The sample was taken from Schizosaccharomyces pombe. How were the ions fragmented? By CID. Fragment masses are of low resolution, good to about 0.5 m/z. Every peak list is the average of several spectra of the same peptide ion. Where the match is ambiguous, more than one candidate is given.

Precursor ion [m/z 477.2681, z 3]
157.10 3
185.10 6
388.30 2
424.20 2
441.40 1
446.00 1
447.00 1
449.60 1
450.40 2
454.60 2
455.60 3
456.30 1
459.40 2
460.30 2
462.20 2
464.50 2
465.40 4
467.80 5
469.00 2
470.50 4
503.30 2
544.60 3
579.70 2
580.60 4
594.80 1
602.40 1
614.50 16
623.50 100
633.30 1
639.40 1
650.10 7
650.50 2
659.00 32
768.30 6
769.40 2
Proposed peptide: IAGTLKDEVDLQK
Conf.: 0.99
Explained intensity: 73% | Protein match: Probable cystathionine gamma-synthase (SPBC15D4.09c, O74314) | Stretches of unproven order: G3-T4, L5-V9, L11-K13
Ion assignments: a2 (157.10) | b2 (185.10) | y3 (388.30) | b9^2 (464.50) | y4 (503.30) | y9^2 (544.60) | y11-H2O^2 (614.50) | y11^2 (623.50) | y12^2 (659.00)